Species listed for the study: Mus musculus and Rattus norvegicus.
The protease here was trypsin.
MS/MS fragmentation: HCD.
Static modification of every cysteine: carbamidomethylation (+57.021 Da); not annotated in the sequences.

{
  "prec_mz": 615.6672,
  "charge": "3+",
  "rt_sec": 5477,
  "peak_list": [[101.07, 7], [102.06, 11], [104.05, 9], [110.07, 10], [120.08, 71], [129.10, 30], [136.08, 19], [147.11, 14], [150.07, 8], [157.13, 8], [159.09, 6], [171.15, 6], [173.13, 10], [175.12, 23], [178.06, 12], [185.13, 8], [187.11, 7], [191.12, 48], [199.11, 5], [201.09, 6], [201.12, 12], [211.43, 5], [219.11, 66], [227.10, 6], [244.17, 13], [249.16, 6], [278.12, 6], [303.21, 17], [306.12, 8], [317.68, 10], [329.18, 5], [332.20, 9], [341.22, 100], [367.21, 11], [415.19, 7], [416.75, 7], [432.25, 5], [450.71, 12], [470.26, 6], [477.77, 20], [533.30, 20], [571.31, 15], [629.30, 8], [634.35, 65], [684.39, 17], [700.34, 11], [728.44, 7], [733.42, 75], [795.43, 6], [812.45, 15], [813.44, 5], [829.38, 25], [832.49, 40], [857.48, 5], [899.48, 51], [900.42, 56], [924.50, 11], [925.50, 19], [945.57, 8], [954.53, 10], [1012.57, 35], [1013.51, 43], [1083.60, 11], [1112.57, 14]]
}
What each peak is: 175.12 is y1 +R, 303.21 is y2 +K, 432.25 is y3 +E, 533.30 is y4 +T, 634.35 is y5 +T, 317.68 is y5²⁺, 733.42 is y6 +V, 367.21 is y6²⁺, 832.49 is y7 +V, 416.75 is y7²⁺, 945.57 is y8 +L, 629.30 is b6, 700.34 is b7 +A, 829.38 is b8 +E, 900.42 is b9 +A, 450.71 is b9²⁺, 1013.51 is b10 +L, 1112.57 is b11 +V, 102.06 is imm. E, 159.09 is imm. W
Sequences that fit: {"KGWGEAAEALVVTTEKR": "secure"}
Elemental formula: C81H133N23O26
Monoisotopic mass: 1843.9792 Da
Precursor error: +0.3 ppm
Matched intensity: 38%
Cleavages seen: 11 of 16
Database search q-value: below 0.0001
Observed mass: 1843.980 Da
Order not shown by the fragments: K1-A6
Another precursor seems to contribute: FALSQLTEPPK (2+, m/z 615.84): 147.11 is y1, 219.11 is b2, 244.17 is y2, 332.20 is b3, 341.22 is y3, 470.26 is y4, 571.31 is y5, 684.39 is y6, 812.45 is y7, 899.48 is y8, 1012.57 is y9, 1083.60 is y10